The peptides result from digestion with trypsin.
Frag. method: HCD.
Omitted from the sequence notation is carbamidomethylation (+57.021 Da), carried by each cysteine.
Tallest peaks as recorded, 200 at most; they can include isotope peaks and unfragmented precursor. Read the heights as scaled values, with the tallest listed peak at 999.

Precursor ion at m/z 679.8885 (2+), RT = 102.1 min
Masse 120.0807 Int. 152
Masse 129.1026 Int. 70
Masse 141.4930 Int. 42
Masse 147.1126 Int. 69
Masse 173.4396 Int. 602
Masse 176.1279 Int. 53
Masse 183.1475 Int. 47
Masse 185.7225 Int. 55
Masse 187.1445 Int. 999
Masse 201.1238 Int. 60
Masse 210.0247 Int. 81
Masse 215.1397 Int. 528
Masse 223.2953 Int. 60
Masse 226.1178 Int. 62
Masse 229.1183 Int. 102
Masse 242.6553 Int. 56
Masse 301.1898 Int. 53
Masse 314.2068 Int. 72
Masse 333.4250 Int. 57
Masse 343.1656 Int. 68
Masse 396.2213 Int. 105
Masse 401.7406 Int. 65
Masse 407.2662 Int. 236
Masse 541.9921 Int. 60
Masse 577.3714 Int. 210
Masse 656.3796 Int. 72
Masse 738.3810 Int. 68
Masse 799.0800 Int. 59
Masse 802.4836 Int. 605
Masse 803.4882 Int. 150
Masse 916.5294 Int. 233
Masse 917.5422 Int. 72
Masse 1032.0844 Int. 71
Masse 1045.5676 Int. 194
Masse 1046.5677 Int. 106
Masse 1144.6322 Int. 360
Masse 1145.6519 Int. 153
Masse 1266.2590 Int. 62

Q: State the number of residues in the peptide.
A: 12 amino acid residues.

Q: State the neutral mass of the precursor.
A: The neutral mass is 1357.762 Da, from (m/z − 1.00728) × 2.

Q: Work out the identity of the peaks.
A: y1 +K 147.1126, y3 +FI 407.2662, y5 +GI 577.3714, y7 +PQ 802.4836, y7++ 401.7406, y8 +N 916.5294, y9 +E 1045.5676, y10 +V 1144.6322, b2 +TI 215.1397, b3 +V 314.2068, y1-H2O 129.1026, a2 187.1445, internal VE-CO 201.1238, internal PQ 226.1178, internal VE 229.1183, internal PQGI 396.2213, internal PQGIFI 656.3796, F immonium 120.0807, y7 13C 803.4882, y9 13C 1046.5677

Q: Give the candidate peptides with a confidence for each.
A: TIVENPQGIFIK (confidence 0.99)

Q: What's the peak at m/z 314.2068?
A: Assignment for m/z 314.2068: b3, i.e. the first 3 residues (TIV), charge 1+.

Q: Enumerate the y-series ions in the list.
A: y1, y3, y5, y7, y8, y9 and y10.

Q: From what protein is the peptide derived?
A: Kinesin-like protein KIF9 (Kif9, Q9WV04), residues 167 to 178.